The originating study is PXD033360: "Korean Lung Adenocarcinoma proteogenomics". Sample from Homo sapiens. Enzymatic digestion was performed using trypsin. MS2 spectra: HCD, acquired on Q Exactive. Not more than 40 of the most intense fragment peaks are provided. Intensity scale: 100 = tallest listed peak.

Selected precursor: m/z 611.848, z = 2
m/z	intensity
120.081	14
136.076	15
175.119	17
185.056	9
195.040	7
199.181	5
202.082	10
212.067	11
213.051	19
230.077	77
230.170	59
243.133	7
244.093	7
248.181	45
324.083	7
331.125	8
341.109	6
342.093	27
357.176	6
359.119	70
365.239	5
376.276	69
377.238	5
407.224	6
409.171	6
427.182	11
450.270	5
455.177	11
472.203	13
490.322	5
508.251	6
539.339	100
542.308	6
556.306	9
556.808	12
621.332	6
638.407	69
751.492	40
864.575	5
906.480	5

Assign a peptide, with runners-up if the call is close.
DNELLVYK[+229.1629]
Estimated confidence: almost certain, 99%

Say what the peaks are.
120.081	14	?
136.076	15	immonium Y
175.119	17	?
185.056	9	?
195.040	7	?
199.181	5	?
202.082	10	a2
212.067	11	b2-18
213.051	19	b2-17
230.077	77	b2
230.170	59	intact tag
243.133	7	internal EL
244.093	7	internal NE
248.181	45	?
324.083	7	?
331.125	8	a3
341.109	6	b3-18
342.093	27	b3-17
357.176	6	internal NEL
359.119	70	b3
365.239	5	?
376.276	69	y1
377.238	5	?
407.224	6	?
409.171	6	?
427.182	11	?
450.270	5	?
455.177	11	b4-17
472.203	13	b4
490.322	5	?
508.251	6	?
539.339	100	y2
542.308	6	?
556.306	9	?
556.808	12	?
621.332	6	?
638.407	69	y3
751.492	40	y4
864.575	5	y5
906.480	5	?

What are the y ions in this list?
y1, y2, y3, y4 and y5.